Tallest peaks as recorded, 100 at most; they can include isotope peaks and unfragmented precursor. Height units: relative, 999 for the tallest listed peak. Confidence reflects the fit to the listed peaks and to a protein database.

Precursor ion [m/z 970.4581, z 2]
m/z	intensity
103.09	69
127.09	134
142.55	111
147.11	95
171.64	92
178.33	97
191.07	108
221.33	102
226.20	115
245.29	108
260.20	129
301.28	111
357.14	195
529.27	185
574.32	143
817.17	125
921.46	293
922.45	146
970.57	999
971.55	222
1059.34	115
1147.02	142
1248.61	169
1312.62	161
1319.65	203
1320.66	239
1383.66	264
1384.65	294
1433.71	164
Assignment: GPSDSIANNYSLM[Oxidation]AQDLK
Est. probability: 90%
Chemical formula: C81H130N22O31S | Theoretical neutral mass: 1938.8993 Da | Intensity explained: 30% | Bonds covered: 7 of 17 | Protein: Dynein axonemal heavy chain 3 (DNAH3, Q8TD57) | Residues: 105-122 | Protein's organism: Homo sapiens | Stretches of unproven order: G1-D4, S5-I6, N8-Y10, S11-M13, A14-D16
Peak labels: 127.09: a2, 147.11: y1, 260.20: y2, 357.14: b4, 574.32: y5, 921.46: y8, 1248.61: y11-CH4SO, 1312.62: y11, 1383.66: y12

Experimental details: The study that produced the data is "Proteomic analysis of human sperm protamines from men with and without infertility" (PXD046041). Sample species: Homo sapiens. Conditions of this sample: material: sperm; extract: acid-extracted protamines, gel bands of protamine 1 and 2. Proteolysis was carried out with trypsin. Which instrument? Orbitrap Fusion Lumos.